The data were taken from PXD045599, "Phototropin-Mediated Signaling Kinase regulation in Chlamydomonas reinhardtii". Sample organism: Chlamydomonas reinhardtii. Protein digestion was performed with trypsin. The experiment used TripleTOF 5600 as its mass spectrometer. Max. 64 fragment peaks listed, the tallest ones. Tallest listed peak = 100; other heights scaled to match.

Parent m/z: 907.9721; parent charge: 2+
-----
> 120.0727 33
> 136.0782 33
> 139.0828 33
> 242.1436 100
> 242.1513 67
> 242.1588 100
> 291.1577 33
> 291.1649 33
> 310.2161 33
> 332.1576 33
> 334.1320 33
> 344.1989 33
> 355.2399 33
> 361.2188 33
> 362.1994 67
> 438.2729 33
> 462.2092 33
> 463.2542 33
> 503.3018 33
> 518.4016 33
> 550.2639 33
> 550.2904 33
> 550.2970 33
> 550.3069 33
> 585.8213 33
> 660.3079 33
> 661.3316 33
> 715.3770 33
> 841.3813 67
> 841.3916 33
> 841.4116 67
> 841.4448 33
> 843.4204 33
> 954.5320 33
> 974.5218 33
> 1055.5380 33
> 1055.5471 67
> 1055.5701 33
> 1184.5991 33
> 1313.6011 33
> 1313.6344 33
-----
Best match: GAILFEETLYQSTASGK [99%]
PTMs: none; Monoisotopic mass: 1813.9098 Da; Error: +10.9 ppm; Explained intensity: 36%; Bonds covered: 10 of 16; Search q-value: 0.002; Protein match: Fructose-bisphosphate aldolase 1, chloroplastic (ALDCHL, Q42690); Position in protein: 93-109; Precursor neutral mass: 1813.930 Da
Fragment ions: immonium Y (136.0782); b3 (242.1513); y3 (291.1649); y4-H2O (344.1989); b4 (355.2399); y4 (362.1994); y5 (463.2542); y6 (550.2904); y7-NH3 (661.3316); y8 (841.4116); b8-H2O (843.4204); b9 (974.5218); y10 (1055.5380); y11 (1184.5991); y12 (1313.6344)